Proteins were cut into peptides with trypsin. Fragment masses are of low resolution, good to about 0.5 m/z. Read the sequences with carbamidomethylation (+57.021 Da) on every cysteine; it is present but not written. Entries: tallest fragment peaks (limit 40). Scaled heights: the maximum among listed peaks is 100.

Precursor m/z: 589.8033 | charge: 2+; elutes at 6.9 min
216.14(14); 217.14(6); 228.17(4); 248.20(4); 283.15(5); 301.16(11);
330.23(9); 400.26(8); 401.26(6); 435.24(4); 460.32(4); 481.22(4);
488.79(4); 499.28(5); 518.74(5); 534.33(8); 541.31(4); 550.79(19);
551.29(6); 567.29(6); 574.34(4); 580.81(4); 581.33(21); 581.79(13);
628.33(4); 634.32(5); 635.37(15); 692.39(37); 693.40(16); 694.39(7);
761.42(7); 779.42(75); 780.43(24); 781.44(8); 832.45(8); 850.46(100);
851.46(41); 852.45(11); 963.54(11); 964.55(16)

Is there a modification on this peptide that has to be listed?
No, none.

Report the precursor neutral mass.
1177.592 Da, where the mass equals 2 times (m/z − 1.00728).

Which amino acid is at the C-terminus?
K = lysine.

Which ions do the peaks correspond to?
248.20: y2+ +TK; 534.33: y5+ +SAQ; 635.37: y6+ +T; 692.39: y7+ +G; 779.42: y8+ +S; 850.46: y9+ +A; 963.54: y10+ +I; 216.14: b2+ +TN; 400.26: b4+ +IA; 761.42: y8-H2O+; 832.45: y9-H2O+; 628.33: b7-NH3+; 301.16: a3+; 580.81: precursor-H2O++; 693.40: y7+ isotope; 780.43: y8+ isotope; 851.46: y9+ isotope

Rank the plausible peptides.
TNIASGTSAQTK (0.99)

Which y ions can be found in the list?
y2, y5, y6, y7, y8, y9 and y10.

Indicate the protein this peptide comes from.
Importin subunit alpha (SRP1, Q02821), residues 156 to 167.

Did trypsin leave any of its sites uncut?
No.

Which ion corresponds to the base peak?
The peak at m/z 850.46 belongs to y9+, i.e. the last 9 residues (ASGTSAQTK), charge 1+.